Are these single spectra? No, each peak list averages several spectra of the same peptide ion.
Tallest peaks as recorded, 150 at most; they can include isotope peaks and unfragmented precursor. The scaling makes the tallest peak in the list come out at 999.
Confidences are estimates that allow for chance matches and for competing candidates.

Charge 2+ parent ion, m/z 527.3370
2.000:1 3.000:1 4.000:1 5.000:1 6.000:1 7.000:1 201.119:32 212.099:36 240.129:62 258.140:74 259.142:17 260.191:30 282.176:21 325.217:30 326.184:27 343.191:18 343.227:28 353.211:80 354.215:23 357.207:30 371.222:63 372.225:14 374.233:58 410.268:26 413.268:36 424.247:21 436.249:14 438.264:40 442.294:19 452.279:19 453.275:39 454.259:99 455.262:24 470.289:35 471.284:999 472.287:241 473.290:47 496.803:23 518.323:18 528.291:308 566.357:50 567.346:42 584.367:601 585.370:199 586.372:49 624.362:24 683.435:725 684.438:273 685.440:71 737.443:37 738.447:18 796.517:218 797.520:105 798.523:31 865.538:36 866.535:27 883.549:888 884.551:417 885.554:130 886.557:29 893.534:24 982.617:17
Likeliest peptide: AVSLVLPNLK - near certain
Chemical formula: C49H88N12O13; Calculated mass: 1052.6594 Da; Matched intensity: 91%; Backbone bonds with an ion: 8 of 9; Taxon: Zea mays
Explained peaks: y4 (471.284), y8 (883.549), y6 (683.435), y5 (584.367), y8 13C (884.551), y6 13C (684.438), y4 13C (472.287), y7 (796.517), y5 13C (585.370), y8 13C2 (885.554), y7 13C (797.520), y4-17 (454.259), b4-18 (353.211), b3 (258.140), y6 13C2 (685.440), b4 (371.222), b3-18 (240.129), y3 (374.233), y5 13C2 (586.372), y4 13C2 (473.290), y5-17 (567.346), LPNL internal (438.264), y4-18 (453.275), PN internal (212.099), SLVL internal (413.268), y8-18 (865.538), b5 (470.289), SL internal (201.119), y7 13C2 (798.523), y3-17 (357.207), y2 (260.191), y8 13C3 (886.557), a4 (343.227), y8-18 13C (866.535), y4-17 13C (455.262), b4-18 13C (354.215), VLPN internal (424.247), b5-18 (452.279), a5 (442.294), prec-18(2+) (518.323), y9 (982.617), b3 13C (259.142), b4 13C (372.225)

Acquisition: Derived from Zea mays. Fragmentation by CID.